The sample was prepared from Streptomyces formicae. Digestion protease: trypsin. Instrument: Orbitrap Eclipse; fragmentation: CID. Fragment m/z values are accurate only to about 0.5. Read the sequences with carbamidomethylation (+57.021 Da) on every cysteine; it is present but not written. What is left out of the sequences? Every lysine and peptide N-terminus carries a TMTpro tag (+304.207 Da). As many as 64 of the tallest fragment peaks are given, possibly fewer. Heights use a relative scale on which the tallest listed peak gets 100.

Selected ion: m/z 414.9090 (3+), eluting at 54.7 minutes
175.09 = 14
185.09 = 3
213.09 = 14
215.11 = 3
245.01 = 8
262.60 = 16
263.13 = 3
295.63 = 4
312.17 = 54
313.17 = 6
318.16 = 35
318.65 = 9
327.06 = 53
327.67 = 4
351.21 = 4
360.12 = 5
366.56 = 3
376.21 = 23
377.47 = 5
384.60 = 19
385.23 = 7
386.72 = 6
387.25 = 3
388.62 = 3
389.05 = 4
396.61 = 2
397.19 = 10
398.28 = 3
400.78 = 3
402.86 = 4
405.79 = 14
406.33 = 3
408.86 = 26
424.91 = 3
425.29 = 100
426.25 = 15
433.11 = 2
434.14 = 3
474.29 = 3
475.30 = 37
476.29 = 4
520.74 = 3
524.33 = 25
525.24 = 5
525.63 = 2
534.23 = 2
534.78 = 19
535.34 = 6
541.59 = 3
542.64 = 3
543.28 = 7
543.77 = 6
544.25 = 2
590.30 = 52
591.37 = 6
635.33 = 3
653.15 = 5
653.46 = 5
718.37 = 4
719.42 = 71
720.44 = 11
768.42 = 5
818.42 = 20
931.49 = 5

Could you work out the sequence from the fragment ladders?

The precursor, m/z 414.9090 with charge state 3+, has neutral mass 1241.705 Da.

y ladder as read from the C-terminus, with water plus a proton (19.018) as the base:
y1 175.09: +156.07 = R
y2 312.17: +137.08 = H
y3 425.29: +113.12 = L/I
y4 524.33: +99.04 = V
y5 653.46: +129.13 = E
y6 768.42: +114.96 = D
Final y -> MH+: 474.29 = a gap that could be A + V, or G + L/I, after taking off the terminal +304.21

b series, N-terminal residue first, counted from a proton (1.007):
b1 376.21: +375.20 = A with the terminal +304.21
b2 475.30: +99.09 = V
b3 590.30: +115.00 = D
b4 719.42: +129.12 = E
b5 818.42: +99.00 = V
b6 931.49: +113.07 = L/I
The whole peptide (MH+ - H2O) lies 293.21 above the last b ion, matching a gap that could be H + R

The peptide in the match is AVDEVLHR, at 1241.705 Da by calculation. Note that the steps do not separate L from I.

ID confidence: 0.99
Fragment annotation:
| m/z | ion |
|---|---|
| 425.29 | y(3) |
| 719.42 | b(4) |
| 312.17 | y(2) |
| 327.06 | y(5)++ |
| 590.30 | b(3) |
| 475.30 | b(2) |
| 318.16 | y(5)-H2O++ |
| 408.86 | p-H2O+++ |
| 524.33 | y(4) |
| 376.21 | b(1) |
| 818.42 | b(5) |
| 384.60 | y(6)++ |
| 534.78 | b(7)++ |
| 262.60 | y(4)++ |
| 426.25 | y(3) isotope |
| 175.09 | y(1) |
| 720.44 | b(4) isotope |
| 591.37 | b(3) isotope |
| 525.24 | y(4) isotope |
| 931.49 | b(6) |
| 768.42 | y(6) |
| 653.46 | y(5) |
| 476.29 | b(2) isotope |
| 635.33 | y(5)-H2O |